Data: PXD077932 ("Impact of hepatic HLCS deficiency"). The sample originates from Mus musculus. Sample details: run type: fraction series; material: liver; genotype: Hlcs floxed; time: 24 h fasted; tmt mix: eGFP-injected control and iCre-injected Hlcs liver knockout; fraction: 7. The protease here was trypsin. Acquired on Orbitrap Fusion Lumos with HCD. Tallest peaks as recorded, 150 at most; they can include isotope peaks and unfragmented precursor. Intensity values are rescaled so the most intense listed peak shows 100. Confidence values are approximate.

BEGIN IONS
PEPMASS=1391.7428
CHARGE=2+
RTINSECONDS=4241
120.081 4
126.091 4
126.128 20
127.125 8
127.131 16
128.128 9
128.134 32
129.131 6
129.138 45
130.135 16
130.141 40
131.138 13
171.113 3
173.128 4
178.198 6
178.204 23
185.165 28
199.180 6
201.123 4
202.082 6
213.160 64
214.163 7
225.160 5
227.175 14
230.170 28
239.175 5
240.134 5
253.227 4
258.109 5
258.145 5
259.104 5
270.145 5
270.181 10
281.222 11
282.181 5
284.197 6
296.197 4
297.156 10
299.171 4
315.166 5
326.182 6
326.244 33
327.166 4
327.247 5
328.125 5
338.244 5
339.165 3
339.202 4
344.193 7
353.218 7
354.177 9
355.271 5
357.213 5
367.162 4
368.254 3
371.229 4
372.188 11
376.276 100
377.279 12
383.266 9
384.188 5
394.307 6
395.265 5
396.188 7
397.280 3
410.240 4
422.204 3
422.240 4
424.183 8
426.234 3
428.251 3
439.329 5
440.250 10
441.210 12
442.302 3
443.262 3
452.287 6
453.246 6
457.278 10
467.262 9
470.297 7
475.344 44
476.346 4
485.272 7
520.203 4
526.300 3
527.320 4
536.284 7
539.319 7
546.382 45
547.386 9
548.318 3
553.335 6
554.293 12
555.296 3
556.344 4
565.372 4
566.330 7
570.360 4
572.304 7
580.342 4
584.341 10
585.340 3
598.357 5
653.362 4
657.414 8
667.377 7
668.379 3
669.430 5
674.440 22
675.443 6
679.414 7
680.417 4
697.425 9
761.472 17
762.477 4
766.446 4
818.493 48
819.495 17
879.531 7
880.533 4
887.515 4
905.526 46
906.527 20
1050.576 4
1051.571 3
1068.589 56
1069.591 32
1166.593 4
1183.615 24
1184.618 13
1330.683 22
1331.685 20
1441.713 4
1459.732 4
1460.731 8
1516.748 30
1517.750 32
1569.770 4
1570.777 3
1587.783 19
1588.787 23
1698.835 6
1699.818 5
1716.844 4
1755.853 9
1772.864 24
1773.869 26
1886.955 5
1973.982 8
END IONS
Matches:
1. VLILGSGGLSIGQAGEFDYSGSQAVK[+229.1629], probability 99%
Modified residues: a TMT 6/10/11-plex tag on K26 | Chemical formula: C121[13C]4H201N30[15N]O40 | Calculated mass: 2781.4752 Da | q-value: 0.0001
Peak identities:
120.081: F immonium
126.128: tag reporter
127.125: tag reporter
127.131: tag reporter
128.128: tag reporter
128.134: tag reporter
129.131: tag reporter
129.138: tag reporter
130.135: tag reporter
130.141: tag reporter
131.138: tag reporter
171.113: internal-LG
173.128: internal-LS-28
185.165: a2
199.180: internal-LI-28
201.123: internal-LS
202.082: internal-GSG
213.160: b2
214.163: b2 isotope
227.175: internal-LI
230.170: cleaved tag
240.134: internal-LGS-18
258.109: internal-AGE
258.145: internal-LGS
259.104: internal-GSGG
284.197: internal-ILG
299.171: internal-IGQ
315.166: internal-LGSG
326.244: b3
327.247: b3 isotope
371.229: internal-ILGS
376.276: y1
377.279: y1 isotope
397.280: internal-LILG
439.329: b4
475.344: y2
476.346: y2 isotope
546.382: y3
547.386: y3 isotope
565.372: b6-18
657.414: y4-17
669.430: a8
674.440: y4
675.443: y4 isotope
679.414: b8-18
680.417: b8-18 isotope
697.425: b8
761.472: y5
762.477: y5 isotope
818.493: y6
819.495: y6 isotope
879.531: b10-18
880.533: b10-18 isotope
887.515: y7-18
905.526: y7
906.527: y7 isotope
1050.576: y8-18
1051.571: y8-18 isotope
1068.589: y8
1069.591: y8 isotope
1166.593: y9-17
1183.615: y9
1184.618: y9 isotope
1330.683: y10
1331.685: y10 isotope
1441.713: y11-18
1459.732: y11
1516.748: y12
1517.750: y12 isotope
1569.770: y13-18
1570.777: y13-18 isotope
1587.783: y13
1588.787: y13 isotope
1755.853: y15-17
1772.864: y15
1773.869: y15 isotope